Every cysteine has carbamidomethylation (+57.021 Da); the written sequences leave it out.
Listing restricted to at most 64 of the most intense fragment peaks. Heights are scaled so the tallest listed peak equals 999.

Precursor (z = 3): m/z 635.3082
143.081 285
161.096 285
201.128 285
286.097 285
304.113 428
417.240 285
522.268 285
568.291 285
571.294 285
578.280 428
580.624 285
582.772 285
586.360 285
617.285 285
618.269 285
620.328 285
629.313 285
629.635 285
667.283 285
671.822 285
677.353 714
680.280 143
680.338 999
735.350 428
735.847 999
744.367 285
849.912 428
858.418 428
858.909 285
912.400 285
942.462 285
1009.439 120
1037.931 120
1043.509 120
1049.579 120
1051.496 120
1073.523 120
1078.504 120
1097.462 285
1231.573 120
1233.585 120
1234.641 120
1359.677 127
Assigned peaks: y6 620.328, y7 677.353, y10 942.462, y11 1043.509, y11++ 522.268, y14 1359.677, y14++ 680.338, y15++ 744.367, y17++ 858.418, b3 304.113, y14-NH3++ 671.822, y15-H2O++ 735.350, y15-NH3++ 735.847, y17-NH3++ 849.912, precursor-H2O+++ 629.313, precursor-NH3+++ 629.635
Interpretation: STDLQQSTTGAHGSSSIAR [highly likely]
Modifications: none
Chemical formula: C75H126N26O32
Error: -0.2 ppm
Intensity explained: 52%
Bonds covered: 8 of 18
Order taken from the database: S1-T2, Q6-T8, G10-H12, S14-R19

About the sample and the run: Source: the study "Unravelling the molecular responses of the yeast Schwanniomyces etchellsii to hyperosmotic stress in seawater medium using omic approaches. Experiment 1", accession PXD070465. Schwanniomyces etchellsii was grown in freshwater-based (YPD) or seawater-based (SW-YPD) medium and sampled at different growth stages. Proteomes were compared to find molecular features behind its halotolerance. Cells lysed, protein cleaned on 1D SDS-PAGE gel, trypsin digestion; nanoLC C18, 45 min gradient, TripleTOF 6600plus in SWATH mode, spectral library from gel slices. Proteins were proteolysed with trypsin. Acquisition was done on TripleTOF 6600+.